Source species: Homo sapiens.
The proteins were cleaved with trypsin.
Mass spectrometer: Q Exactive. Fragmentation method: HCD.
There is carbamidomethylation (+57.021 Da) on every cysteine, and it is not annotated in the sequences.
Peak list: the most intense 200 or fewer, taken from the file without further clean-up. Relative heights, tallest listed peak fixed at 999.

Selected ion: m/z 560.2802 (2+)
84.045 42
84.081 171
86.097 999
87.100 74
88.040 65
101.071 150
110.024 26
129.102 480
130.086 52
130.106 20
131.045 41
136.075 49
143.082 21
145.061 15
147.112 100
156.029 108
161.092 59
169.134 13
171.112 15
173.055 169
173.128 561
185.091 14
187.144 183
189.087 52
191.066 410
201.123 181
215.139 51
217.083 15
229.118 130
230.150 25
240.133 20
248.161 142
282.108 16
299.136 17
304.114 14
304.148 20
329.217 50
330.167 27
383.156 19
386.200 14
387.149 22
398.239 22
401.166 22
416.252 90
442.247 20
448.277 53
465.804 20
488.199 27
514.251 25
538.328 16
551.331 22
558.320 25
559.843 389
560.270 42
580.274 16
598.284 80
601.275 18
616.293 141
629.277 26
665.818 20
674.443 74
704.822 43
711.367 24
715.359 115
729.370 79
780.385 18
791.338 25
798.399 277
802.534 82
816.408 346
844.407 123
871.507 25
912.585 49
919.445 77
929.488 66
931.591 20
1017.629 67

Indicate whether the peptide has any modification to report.
Modifications to report: none.

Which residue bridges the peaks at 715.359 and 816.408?
The residue mass of threonine (T) is 101.048, which matches the gap of 101.049.

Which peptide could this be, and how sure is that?
SLKSPSDTLDG - near certain, 99%

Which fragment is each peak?
ion	m/z
Imm-K-NH3	84.081
Imm-L/I	86.097
Imm-L/I M+1	87.100
Imm-D	88.040
y2-H2O+	173.055
a2+	173.128
internal-SP	185.091
internal-TL-CO	187.144
internal-DT-CO	189.087
y2+	191.066
b2+	201.123
internal-TL	215.139
internal-DT	217.083
internal-LD	229.118
internal-SDT	304.114
y3+	304.148
b3+	329.217
internal-DTL	330.167
internal-SPSD	387.149
b4-H2O+	398.239
internal-PSDT	401.166
b4+	416.252
b10-NH3++	514.251
internal-PSDTLD	629.277
b7+	715.359
y8+	791.338
b8-H2O+	798.399
b8+	816.408
b9+	929.488

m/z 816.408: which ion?
The ion b8+ gives the peak at m/z 816.408; it corresponds to the first 8 residues (SLKSPSDT), charge 1+.

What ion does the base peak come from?
The peak at m/z 86.097 comes from Imm-L/I, that is, the immonium ion of leucine or isoleucine.

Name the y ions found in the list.
y2, y3 and y8.

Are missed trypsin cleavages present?
Uncut after K3; total 1.